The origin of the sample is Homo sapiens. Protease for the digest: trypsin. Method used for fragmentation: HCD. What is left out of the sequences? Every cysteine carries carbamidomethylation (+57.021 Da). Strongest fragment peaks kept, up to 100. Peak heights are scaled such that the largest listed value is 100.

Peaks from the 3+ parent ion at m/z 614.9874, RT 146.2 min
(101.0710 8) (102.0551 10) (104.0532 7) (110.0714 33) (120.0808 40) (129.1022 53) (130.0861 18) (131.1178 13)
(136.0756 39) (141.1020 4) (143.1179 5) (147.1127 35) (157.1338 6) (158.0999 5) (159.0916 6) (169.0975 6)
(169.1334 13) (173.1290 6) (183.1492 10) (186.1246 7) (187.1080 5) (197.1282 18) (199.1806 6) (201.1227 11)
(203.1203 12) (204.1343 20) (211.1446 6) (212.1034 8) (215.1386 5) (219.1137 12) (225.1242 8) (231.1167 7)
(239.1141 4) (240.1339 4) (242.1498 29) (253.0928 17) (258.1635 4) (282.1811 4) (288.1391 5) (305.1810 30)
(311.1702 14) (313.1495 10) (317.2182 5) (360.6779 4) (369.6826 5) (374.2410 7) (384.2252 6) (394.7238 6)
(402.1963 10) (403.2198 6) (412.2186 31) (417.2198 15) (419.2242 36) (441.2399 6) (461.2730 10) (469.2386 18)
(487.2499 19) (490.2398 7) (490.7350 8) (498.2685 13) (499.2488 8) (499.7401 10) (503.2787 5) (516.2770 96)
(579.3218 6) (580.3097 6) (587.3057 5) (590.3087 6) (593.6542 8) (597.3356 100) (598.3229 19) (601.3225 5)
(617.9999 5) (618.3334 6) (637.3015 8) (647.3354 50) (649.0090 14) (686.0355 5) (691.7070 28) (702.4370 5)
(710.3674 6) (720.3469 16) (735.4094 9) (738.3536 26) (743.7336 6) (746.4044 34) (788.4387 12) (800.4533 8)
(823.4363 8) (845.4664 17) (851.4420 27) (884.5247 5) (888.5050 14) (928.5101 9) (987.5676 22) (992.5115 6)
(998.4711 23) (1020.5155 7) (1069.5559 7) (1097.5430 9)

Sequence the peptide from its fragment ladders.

The precursor's neutral mass is 1841.940 Da, given m/z 614.9874 and charge 3+.

y series | from C-terminus | start H2O + H+ (19.018):
y1 147.1127: +128.0949 = K
y2 204.1343: +57.0216 = G
y3 317.2182: +113.0839 = L/I
y4 374.2410: +57.0228 = G
y5 461.2730: +87.0320 = S
y6 590.3087: +129.0357 = E
y7 647.3354: +57.0267 = G
y8 746.4044: +99.0690 = V
y9 845.4664: +99.0620 = V
y10 992.5115: +147.0451 = M(+15.99)
From: last y ion; to: whole peptide (MH+); difference: 850.44 = an unassigned stretch

b ions: N-terminus first, starting mass one proton (1.007):
b(n) 490.2398: +489.2325 = an unassigned stretch
b(n) 637.3015: +147.0617 = F
b(n) 738.3536: +101.0521 = T
b(n) 851.4420: +113.0884 = L/I
b(n) 998.4711: +147.0291 = M(+15.99)
b(n) 1097.5430: +99.0719 = V

These steps get as far as [gap 489.2325]FTLM(ox)VVGESGLGK, leaving the gaps open. Leu and Ile weigh the same, so both are written L.

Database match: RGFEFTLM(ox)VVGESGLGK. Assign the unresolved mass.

The gap of 489.2325 is RGFE, calculated 489.234.
The peptide's calculated mass is 1841.935 Da.

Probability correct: 99%
Assigned peaks:
ion	m/z
y(1)-H2O	129.10
y(7)	647.34
immonium F	120.08
y(1)	147.11
y(8)	746.40
b(7)	851.44
b(6)	738.35
b(8)	998.47
y(2)	204.13
y(1)-NH3	130.09
y(9)	845.47
b(6)-H2O	720.35
b(7)-H2O^2	417.22
immonium E	102.06
b(8)^2	499.74
y(5)	461.27
y(10)-CH4SO	928.51
b(9)	1097.54
b(5)	637.30
precursor-CH4SO^3	593.65
b(8)-H2O^2	490.74
immonium M	104.05
y(2)-H2O	186.12
y(4)	374.24
b(4)	490.24
a(9)	1069.56
y(10)	992.51
y(6)	590.31
y(3)	317.22
y(2)-NH3	187.11
b(6)^2	369.68
b(6)-H2O^2	360.68